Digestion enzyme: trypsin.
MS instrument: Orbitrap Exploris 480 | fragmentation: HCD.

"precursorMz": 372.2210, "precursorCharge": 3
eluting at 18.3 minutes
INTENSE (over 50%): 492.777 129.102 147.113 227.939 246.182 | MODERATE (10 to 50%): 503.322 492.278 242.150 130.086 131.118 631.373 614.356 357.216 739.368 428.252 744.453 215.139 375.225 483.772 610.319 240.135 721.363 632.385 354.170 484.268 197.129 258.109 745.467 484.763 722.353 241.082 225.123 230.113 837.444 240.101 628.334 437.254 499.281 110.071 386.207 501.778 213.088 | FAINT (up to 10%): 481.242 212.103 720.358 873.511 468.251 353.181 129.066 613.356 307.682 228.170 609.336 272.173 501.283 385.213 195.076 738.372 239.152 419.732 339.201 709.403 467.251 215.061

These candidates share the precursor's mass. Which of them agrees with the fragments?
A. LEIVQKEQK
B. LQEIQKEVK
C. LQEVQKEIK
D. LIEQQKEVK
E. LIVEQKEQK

Option: B; peptide: LQEIQKEVK. Match counts for b and y ions: 2 for A, 11 for B, 6 for C, 7 for D and 2 for E.

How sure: secure, 99%
Peak labels:
  492.777 y8-NH3++
  129.102 y1-H2O+
  147.113 y1+
  246.182 y2+
  503.322 y4+
  492.278 y8-H2O++
  242.150 b2+
  130.086 y1-NH3+
  631.373 y5+
  614.356 y5-NH3+
  357.216 y3-H2O+
  428.252 y7-H2O++
  744.453 y6+
  375.225 y3+
  354.170 b3-NH3+
  484.268 b4+
  258.109 internal QE
  225.123 b2-NH3+
  230.113 internal QE-CO
  437.254 y7++
  873.511 y7+
  353.181 b3-H2O+
  613.356 y5-H2O+
  307.682 y5-NH3++
  228.170 y2-H2O+
  501.283 y8++
  467.251 b4-NH3+